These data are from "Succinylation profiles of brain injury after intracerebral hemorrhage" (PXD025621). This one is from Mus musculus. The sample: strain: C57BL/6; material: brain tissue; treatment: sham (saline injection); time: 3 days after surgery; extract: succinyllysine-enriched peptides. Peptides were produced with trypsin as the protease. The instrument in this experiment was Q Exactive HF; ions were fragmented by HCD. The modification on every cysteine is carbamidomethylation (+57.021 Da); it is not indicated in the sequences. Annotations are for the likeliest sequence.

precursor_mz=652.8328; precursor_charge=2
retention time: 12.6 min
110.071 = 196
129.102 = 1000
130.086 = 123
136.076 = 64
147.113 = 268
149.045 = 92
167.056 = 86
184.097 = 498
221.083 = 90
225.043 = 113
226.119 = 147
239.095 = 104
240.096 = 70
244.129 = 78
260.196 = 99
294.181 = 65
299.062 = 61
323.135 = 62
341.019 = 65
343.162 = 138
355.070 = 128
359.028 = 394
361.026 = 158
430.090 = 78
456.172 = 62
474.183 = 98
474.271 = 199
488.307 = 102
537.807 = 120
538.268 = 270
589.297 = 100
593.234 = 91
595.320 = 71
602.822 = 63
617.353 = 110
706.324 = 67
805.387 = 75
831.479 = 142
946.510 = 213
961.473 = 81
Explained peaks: 147.11 (y1 +K) | 260.20 (y2 +L) | 488.31 (y3 +K[Succinyl]) | 617.35 (y4 +E) | 831.48 (y6 +TI) | 946.51 (y7 +D) | 537.81 (y8++ +K) | 595.32 (y9++ +D) | 474.18 (b4) | 129.10 (y1-H2O) | 130.09 (y1-NH3) | 456.17 (b4-H2O)
Suggested sequence: DDKDTIEK[Succinyl]LK - 99%
Modifications: succinylation on K8 | Molecular formula: C55H93N13O23 | Precursor mass error: +0.2 ppm | Matched intensity: 40% | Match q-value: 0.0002 | Precursor neutral mass: 1303.651 Da | Residues the ladder does not order: T5-I6